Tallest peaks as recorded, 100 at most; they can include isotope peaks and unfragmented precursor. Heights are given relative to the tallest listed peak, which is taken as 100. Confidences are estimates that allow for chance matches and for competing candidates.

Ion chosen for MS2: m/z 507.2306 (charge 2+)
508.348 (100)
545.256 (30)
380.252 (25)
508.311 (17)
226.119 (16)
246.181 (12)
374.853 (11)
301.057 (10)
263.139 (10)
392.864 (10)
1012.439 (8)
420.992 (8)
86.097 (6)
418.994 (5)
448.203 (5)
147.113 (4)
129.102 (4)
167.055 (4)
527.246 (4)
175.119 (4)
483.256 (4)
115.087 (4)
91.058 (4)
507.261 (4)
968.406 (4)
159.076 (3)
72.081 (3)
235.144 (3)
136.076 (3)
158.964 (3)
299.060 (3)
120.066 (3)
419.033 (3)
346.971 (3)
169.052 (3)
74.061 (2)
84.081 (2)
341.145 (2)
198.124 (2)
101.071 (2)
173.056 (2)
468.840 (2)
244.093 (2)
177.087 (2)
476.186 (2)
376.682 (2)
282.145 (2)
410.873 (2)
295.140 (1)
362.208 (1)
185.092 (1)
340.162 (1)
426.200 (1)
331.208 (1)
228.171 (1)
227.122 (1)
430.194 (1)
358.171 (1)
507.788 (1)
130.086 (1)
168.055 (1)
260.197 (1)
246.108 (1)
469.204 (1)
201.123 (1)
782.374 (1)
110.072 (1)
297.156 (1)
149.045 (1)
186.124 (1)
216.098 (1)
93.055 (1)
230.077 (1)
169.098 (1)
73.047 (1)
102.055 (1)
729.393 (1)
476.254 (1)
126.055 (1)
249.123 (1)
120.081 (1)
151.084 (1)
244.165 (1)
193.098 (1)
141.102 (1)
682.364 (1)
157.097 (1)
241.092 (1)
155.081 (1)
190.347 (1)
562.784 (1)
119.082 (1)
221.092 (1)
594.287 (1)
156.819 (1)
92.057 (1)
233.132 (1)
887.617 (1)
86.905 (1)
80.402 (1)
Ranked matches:
- GDAPQPPSSGT (prob. 0.99)
PTMs: none
Molecular formula: C41H64N12O18
Calculated monoisotopic mass: 1012.4462 Da
Precursor mass error: +0.5 ppm
Intensity explained: 15%
Protein: Putative signal peptidase I (NVIE_017480, A0A060HR70)
Location: 170-180
Organism: Nitrososphaera viennensis
Stretches of unproven order: G1-D2, P7-S9
Assignments: imm. T = 74.061; imm. Q = 101.071; y1-H2O = 102.055; y1 = 120.066; y2-H2O = 159.076; b2 = 173.056; y2 = 177.087; a3 = 216.098; b3 = 244.093; y3-H2O = 246.108; b4 = 341.145; y5-H2O = 430.194; y5 = 448.203; b5 = 469.204; y6-H2O = 527.246; y6 = 545.256

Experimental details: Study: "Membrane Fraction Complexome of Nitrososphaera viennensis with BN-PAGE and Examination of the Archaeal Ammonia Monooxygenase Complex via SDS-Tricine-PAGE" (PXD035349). The sample originates from Nitrososphaera viennensis EN76. The study characterises the membrane protein complexes of the ammonia-oxidizing archaeon Nitrososphaera viennensis to determine the subunit composition of the ammonia monooxygenase (AMO) complex. Membrane proteins from bioreactor-grown cells were separated by blue native PAGE, and gel bands were analysed by proteomics. The main AMO band was further resolved by SDS-Tricine-PAGE, and an AmoC band was digested with trypsin, chymotrypsin or GluC to distinguish AmoC homologs. Membrane fractions were isolated by ultracentrifugation, solubilised with DDM and separated by 3-12% BN-PAGE or 15% SDS-Tricine-PAGE. Gel bands were reduced, alkylated and digested with trypsin, chymotrypsin or GluC, then desalted on C18 StageTips. Analysis by nanoLC-MS/MS on a Q Exactive HF-X with HCD. Recorded for this sample: strain: EN76; material: membrane fraction; medium: freshwater medium with ammonium chloride and pyruvate; setting: continuous bioreactor culture; extract: n-dodecyl-beta-D-maltoside solubilised membrane proteins, gel bands. Proteolysis was carried out with trypsin. These are deconvoluted peaks, so an ion of higher charge, the precursor included, can appear at its 1+ m/z.